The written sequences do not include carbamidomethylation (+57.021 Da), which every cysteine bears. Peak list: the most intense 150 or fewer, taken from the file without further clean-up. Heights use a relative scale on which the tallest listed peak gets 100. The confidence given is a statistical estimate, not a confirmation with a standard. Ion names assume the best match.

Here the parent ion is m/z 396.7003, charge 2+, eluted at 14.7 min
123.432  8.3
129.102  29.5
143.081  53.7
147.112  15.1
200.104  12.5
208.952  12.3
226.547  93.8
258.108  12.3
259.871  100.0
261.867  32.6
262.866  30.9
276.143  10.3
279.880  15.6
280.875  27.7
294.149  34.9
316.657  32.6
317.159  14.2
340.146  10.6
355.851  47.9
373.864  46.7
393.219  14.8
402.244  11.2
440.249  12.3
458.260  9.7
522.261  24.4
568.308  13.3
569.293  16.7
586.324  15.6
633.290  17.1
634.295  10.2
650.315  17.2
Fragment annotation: [(147.11, "y(1)"), (294.15, "y(2)"), (393.22, "y(3)"), (522.26, "y(4)"), (650.32, "y(5)"), (143.08, "b(2)"), (129.10, "y(1)-H2O"), (458.26, "y(4)-CH4SO"), (586.32, "y(5)-CH4SO"), (633.29, "y(5)-NH3"), (316.66, "y(5)-H2O++"), (317.16, "y(5)-H2O++ isotope"), (634.30, "y(5)-NH3 isotope")]
Plausible peptides: {"AAQEVM(ox)K": "99%"}
Modifications: oxidation on M6 | Elemental formula: C32H57N9O12S | Calculated mass: 791.3847 Da | Precursor mass error: +1.6 ppm | Explained intensity: 36% | Bond coverage: 5 of 6 | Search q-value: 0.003 | Taxon: Fervidobacterium changbaicum | Residues the ladder does not order: none

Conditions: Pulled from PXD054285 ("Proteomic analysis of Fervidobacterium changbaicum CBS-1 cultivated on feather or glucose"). Organism: Fervidobacterium changbaicum. Bead-beating protein extraction, short SDS-PAGE migration, single band excision, cysteine alkylation, trypsin digestion; Exploris 480 data-dependent acquisition, label-free spectral counting. The sample: strain: CBS-1; genome: CP026721. Protein cleavage by trypsin. Data acquired on Orbitrap Exploris 480.